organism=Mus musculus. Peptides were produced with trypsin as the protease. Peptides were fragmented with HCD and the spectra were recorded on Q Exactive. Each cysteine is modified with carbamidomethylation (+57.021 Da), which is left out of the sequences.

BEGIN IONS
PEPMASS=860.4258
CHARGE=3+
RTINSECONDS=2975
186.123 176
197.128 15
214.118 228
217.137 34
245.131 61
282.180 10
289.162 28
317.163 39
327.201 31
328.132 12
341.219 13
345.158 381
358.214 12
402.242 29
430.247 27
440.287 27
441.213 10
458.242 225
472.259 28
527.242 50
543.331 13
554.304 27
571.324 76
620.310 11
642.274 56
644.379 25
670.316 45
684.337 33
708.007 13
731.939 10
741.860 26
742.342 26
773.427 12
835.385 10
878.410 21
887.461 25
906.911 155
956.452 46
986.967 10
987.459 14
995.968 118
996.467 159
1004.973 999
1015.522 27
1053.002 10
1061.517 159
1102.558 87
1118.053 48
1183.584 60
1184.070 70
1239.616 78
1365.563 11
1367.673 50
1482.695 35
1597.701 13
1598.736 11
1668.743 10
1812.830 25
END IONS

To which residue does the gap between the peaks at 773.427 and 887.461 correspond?
The gap comes to 114.034. The residue that fits is asparagine (N), residue mass 114.043.

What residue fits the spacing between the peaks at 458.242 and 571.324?
The two peaks differ by 113.082; this matches leucine or isoleucine (L/I), residue mass 113.084.

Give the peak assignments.
a2+ at 186.12, PV internal at 197.13, b2+ at 214.12, ML-CO internal at 217.14, ML internal at 245.13, y2+ at 289.16, a3+ at 317.16, b3-NH3+ at 328.13, b3+ at 345.16, MLL internal at 358.21, y3+ at 402.24, a4+ at 430.25, b4-NH3+ at 441.21, b4+ at 458.24, PVGSAD internal at 527.24, a5+ at 543.33, b5-NH3+ at 554.30, b5+ at 571.32, y9++ at 620.31, y4+ at 644.38, y11++ at 684.34, y12++ at 741.86, y5+ at 773.43, y15++ at 878.41, y6+ at 887.46, y16++ at 906.91, y17++ at 956.45, y18-H2O++ at 995.97, y18-NH3++ at 996.47, y18++ at 1004.97, y7+ at 1015.52, y19-NH3++ at 1053.00, y19++ at 1061.52, y8+ at 1102.56, y20++ at 1118.05, y21++ at 1183.58, y9+ at 1239.62, y11+ at 1367.67, y12+ at 1482.70, y13+ at 1597.70, y14+ at 1668.74, y16+ at 1812.83

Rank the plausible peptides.
NVMLLPVGSADDGAHSQNEK[GG]LNR
Confidence in the match: near certain, 99%
Runners-up: -

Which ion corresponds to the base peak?
m/z 1004.973 is due to y18++, that is, the last 18 residues (PVGSADDGAHSQNEKLNR), charge 2+.

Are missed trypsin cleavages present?
No missed sites.

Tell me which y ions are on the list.
y2, y3, y4, y5, y6, y7, y8, y9, y11, y12, y13, y14, y15, y16, y17, y18, y19, y20 and y21.

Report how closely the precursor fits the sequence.
The computed m/z is 860.4259; the error is therefore -0.1 ppm.